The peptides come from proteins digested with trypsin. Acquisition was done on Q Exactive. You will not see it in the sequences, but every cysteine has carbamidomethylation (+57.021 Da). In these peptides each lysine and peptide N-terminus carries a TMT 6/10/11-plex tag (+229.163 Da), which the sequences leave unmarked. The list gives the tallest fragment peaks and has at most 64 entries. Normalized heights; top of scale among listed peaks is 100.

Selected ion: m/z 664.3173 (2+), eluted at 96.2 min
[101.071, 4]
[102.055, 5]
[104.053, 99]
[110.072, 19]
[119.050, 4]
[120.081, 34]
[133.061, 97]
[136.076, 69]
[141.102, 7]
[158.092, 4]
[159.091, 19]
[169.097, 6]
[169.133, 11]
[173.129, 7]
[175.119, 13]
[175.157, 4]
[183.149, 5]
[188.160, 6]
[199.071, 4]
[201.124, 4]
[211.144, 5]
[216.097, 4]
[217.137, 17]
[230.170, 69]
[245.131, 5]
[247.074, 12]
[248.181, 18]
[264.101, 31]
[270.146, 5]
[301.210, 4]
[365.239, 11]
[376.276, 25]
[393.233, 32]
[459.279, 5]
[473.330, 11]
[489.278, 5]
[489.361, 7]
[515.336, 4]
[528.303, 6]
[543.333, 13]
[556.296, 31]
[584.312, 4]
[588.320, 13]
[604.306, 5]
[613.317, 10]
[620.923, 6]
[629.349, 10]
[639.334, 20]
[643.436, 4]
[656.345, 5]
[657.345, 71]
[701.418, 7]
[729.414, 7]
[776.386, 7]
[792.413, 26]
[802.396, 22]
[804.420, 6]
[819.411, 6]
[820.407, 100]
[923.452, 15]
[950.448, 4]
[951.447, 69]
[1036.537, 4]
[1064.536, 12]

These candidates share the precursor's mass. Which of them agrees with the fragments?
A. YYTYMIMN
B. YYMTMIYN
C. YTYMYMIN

A, that is, YYTYMIMN.

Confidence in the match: very high
Explained peaks: immonium M at 104.05, y1 at 133.06, immonium Y at 136.08, internal-MI-CO at 217.14, whole tag at 230.17, internal-MI at 245.13, y2-NH3 at 247.07, y2 at 264.10, a1 at 365.24, b1 at 393.23, a2 at 528.30, b2 at 556.30, a3 at 629.35, b3-H2O at 639.33, b3 at 657.35, a4 at 792.41, b4-H2O at 802.40, b4 at 820.41, a5 at 923.45, b5 at 951.45, a6 at 1036.54, b6 at 1064.54